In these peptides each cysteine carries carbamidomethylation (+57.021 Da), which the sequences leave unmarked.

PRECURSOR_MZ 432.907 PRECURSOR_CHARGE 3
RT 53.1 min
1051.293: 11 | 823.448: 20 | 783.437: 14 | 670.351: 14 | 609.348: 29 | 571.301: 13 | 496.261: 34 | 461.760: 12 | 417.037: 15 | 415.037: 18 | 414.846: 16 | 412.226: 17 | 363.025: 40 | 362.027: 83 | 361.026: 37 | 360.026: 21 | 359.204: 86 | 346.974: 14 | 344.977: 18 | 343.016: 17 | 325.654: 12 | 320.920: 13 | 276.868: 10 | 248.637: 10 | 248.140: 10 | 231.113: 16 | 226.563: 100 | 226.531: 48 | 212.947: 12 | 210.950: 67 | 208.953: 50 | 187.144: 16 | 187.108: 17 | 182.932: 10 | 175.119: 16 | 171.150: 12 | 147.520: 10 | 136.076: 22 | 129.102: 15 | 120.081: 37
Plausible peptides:
- QFVVDVLHPSR | 99%
Theoretical neutral mass: 1295.6986 Da
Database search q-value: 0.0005
Neutral mass: 1295.699 Da
Order not shown by the fragments: Q1-V3, D5-V6, P9-S10
Fragment annotation:
1051.293: 11 ? | 823.448: 20 y7 | 783.437: 14 b7-H2O | 670.351: 14 b6-H2O | 609.348: 29 y5 | 571.301: 13 ? | 496.261: 34 y4 | 461.760: 12 y8 2+ | 417.037: 15 ? | 415.037: 18 ? | 414.846: 16 ? | 412.226: 17 y7 2+ | 363.025: 40 ? | 362.027: 83 ? | 361.026: 37 ? | 360.026: 21 ? | 359.204: 86 y3 | 346.974: 14 ? | 344.977: 18 ? | 343.016: 17 ? | 325.654: 12 ? | 320.920: 13 ? | 276.868: 10 ? | 248.637: 10 y4 2+ | 248.140: 10 a2 | 231.113: 16 ? | 226.563: 100 ? | 226.531: 48 ? | 212.947: 12 ? | 210.950: 67 ? | 208.953: 50 ? | 187.144: 16 ? | 187.108: 17 ? | 182.932: 10 ? | 175.119: 16 y1 | 171.150: 12 ? | 147.520: 10 ? | 136.076: 22 ? | 129.102: 15 ? | 120.081: 37 imm(F)

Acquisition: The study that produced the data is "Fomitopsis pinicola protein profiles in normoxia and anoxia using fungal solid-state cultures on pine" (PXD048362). Derived from Fomitopsis pinicola. Digestion enzyme: trypsin. These spectra were measured on Orbitrap Exploris 480.